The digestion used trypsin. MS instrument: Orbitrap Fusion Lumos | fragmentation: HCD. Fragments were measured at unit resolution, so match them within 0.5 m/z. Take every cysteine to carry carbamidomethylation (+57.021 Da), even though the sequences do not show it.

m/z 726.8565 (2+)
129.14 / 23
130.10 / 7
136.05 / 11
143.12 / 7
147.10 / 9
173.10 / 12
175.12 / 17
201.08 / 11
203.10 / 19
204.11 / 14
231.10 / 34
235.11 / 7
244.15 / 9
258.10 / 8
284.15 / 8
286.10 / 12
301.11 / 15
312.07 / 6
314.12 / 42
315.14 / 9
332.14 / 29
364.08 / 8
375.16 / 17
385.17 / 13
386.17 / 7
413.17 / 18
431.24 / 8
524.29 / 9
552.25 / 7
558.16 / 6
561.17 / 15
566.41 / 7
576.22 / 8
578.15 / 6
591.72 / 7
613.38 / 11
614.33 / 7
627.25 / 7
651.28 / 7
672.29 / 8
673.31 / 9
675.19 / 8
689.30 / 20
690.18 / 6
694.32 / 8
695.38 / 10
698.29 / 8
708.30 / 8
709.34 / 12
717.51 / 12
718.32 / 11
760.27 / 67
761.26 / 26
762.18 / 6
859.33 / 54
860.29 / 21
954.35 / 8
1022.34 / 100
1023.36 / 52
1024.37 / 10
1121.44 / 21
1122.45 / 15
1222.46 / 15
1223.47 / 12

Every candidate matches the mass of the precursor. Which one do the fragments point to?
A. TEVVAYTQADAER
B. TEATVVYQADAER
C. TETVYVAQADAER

The answer is C. b and y ions matched to peaks: 7 for A, 7 for B and 12 for C.

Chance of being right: 99%
Fragment assignments: 136.05 -> immonium Y, 175.12 -> y1, 203.10 -> a2, 231.10 -> b2, 286.10 -> y2-H2O, 314.12 -> b3-H2O, 332.14 -> b3, 375.16 -> y3, 413.17 -> b4-H2O, 431.24 -> b4, 552.25 -> y10-H2O(2+), 561.17 -> y5, 576.22 -> b5-H2O, 672.29 -> y6-NH3, 675.19 -> b6-H2O, 689.30 -> y6, 690.18 -> y6+i, 760.27 -> y7, 761.26 -> y7+i, 859.33 -> y8, 860.29 -> y8+i, 1022.34 -> y9, 1023.36 -> y9+i, 1121.44 -> y10, 1122.45 -> y10+i, 1222.46 -> y11, 1223.47 -> y11+i